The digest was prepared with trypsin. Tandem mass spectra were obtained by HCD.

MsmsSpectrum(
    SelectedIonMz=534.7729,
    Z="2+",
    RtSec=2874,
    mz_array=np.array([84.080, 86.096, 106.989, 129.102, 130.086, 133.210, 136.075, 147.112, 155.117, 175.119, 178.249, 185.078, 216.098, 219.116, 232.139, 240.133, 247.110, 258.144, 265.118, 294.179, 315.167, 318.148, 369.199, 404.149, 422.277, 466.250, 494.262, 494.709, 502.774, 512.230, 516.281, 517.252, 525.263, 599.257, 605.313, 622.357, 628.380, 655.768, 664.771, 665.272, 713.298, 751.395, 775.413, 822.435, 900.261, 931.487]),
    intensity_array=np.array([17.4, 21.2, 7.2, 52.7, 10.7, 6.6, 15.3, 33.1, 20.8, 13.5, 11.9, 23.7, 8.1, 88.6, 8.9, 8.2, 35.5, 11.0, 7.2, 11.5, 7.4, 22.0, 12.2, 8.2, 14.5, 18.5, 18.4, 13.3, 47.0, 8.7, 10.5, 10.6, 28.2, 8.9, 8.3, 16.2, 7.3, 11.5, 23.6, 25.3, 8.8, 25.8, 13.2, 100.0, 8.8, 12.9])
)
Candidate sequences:
  M(ox)VAEAEKFK	99%
Molecular formula: C47H77N11O15S | Theoretical neutral mass: 1067.5321 Da | Mass error: -0.8 ppm | Share of listed intensity explained: 53% | Backbone bonds with an ion: 6 of 8 | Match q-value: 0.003 | Observed mass: 1067.531 Da | Order not fixed by the main ion series: M1-V2, A5-E6
Ions assigned:
m/z 84.080: immonium K-NH3
m/z 129.102: y1-H2O
m/z 130.086: y1-NH3
m/z 147.112: y1
m/z 219.116: a2
m/z 247.110: b2
m/z 294.179: y2
m/z 318.148: b3
m/z 422.277: y3
m/z 502.774: precursor-CH4SO++
m/z 622.357: y5
m/z 751.395: y6
m/z 822.435: y7